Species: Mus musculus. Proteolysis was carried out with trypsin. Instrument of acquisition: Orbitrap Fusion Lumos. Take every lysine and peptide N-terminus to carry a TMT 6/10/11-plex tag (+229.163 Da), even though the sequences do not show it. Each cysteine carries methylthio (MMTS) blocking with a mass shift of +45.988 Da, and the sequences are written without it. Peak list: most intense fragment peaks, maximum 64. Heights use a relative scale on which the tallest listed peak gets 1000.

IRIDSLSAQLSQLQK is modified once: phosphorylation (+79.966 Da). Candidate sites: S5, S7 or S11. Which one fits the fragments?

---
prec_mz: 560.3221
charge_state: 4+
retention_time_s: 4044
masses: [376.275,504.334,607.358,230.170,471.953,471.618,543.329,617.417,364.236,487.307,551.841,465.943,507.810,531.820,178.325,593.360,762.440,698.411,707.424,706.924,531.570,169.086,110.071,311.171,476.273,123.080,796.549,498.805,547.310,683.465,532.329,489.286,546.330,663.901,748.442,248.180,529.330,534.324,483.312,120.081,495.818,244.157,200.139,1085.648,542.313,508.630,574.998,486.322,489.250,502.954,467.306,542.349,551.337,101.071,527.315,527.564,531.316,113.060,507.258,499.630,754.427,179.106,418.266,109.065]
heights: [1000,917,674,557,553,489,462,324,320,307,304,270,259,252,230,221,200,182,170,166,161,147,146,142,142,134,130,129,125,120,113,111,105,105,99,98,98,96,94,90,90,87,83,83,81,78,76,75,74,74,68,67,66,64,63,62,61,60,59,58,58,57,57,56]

The ion evidence from b7²⁺ at 507.810, b8²⁺ at 543.329 and b8 at 1085.648 matches a modified S11 and not a modification on S7. b7²⁺ at 507.810, b8²⁺ at 543.329 and b8 at 1085.648 will fit S11 but will not fit S5. IRIDSLSAQLS[Phospho]QLQK, with S11 as the site.

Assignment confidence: 99%
Fragment ions: {"imm(Q)": 101.071, "tag ion": 230.170, "y2-NH3²⁺": 244.157, "b4²⁺": 364.236, "y1": 376.275, "y2-H2O": 486.322, "y2-NH3": 487.307, "b7-H2O²⁺": 498.805, "y2": 504.334, "b7²⁺": 507.810, "b8-H2O²⁺": 534.324, "b8²⁺": 543.329, "b9²⁺": 607.358, "y3": 617.417, "b10²⁺": 663.901, "b11-H3PO4²⁺": 698.411, "b12-H3PO4²⁺": 762.440, "b8": 1085.648}